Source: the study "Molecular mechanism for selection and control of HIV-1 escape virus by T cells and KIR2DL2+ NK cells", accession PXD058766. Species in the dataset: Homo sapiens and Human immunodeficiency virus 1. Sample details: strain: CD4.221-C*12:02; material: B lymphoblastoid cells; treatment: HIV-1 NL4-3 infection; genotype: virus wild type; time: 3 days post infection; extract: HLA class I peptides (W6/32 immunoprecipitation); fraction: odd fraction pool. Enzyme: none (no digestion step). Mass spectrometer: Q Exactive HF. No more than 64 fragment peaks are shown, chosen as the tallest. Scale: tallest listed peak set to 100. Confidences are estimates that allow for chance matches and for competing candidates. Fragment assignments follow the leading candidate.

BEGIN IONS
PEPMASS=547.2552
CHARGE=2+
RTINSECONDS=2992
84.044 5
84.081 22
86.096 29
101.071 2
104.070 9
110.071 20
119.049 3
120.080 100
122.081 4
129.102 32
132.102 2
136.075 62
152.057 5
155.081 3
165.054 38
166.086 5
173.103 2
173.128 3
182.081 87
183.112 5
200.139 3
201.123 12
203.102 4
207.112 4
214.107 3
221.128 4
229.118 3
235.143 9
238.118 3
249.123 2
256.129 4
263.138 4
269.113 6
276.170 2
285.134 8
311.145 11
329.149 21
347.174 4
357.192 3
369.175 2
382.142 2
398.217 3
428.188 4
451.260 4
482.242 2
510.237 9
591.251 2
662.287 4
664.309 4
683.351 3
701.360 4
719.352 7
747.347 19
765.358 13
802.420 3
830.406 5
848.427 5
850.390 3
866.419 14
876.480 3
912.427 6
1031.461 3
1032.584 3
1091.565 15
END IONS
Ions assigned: 182.081 -> y1+ +Y, 329.149 -> y2+ +F, 200.139 -> b2+ +KA, 347.174 -> b3+ +M(+15.99), 510.237 -> b4+ +Y, 664.309 -> b6+ +PG, 765.358 -> b7+ +T, 912.427 -> b8+ +F, 183.112 -> b2-NH3+, 701.360 -> b7-CH4SO+, 848.427 -> b8-CH4SO+, 482.242 -> a4+, 155.081 -> int. PG, 221.128 -> int. TF-CO, 238.118 -> int. PGT-H2O, 249.123 -> int. TF, 256.129 -> int. PGT, 382.142 -> int. AM(+15.99)Y, 84.081 -> immonium K-NH3, 120.080 -> immonium F, 136.075 -> immonium Y
Putative peptide: KAM(+15.99)YPGTFY
Estimated probability: 0.99
Theoretical neutral mass: 1092.4950 Da; Intensity explained: 53%; Neutral mass: 1092.496 Da; Residues whose order the peaks leave open: K1-A2, P5-G6